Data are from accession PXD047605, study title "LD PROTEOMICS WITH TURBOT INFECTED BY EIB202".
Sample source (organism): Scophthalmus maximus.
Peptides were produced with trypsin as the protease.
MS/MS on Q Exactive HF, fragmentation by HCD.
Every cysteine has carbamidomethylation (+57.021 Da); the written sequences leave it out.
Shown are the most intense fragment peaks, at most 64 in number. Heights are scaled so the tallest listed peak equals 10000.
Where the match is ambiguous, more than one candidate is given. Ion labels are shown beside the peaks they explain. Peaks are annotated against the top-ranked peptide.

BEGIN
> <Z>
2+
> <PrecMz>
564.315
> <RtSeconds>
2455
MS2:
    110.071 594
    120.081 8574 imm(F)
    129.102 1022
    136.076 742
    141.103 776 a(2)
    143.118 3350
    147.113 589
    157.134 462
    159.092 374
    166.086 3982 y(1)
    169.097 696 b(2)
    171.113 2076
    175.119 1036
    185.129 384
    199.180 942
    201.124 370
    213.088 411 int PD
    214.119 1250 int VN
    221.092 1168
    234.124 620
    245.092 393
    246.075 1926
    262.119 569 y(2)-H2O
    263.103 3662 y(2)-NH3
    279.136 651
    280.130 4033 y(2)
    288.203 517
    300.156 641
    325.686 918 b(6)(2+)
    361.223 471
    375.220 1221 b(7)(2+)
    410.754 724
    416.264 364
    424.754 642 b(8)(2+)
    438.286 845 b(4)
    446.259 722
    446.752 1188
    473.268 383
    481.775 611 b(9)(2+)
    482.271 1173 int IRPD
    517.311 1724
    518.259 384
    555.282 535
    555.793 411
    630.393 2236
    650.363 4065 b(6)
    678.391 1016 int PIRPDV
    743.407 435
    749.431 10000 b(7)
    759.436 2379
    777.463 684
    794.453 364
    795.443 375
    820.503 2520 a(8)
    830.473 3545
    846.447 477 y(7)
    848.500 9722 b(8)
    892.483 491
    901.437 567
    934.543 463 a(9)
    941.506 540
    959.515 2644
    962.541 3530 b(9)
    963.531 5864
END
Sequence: APIRPDVVNF
Est. probability: 99%
Alternatives: none close
Elemental formula: C52H82N14O14 | Theoretical neutral mass: 1126.6135 Da | Intensity explained: 58% | Bonds covered: 7 of 9 | From protein: Ribosomal protein L4 (RPL4, A0A8D3AUQ7) | Neutral mass: 1126.615 Da | Residues whose order the peaks leave open: A1-P2, P5-D6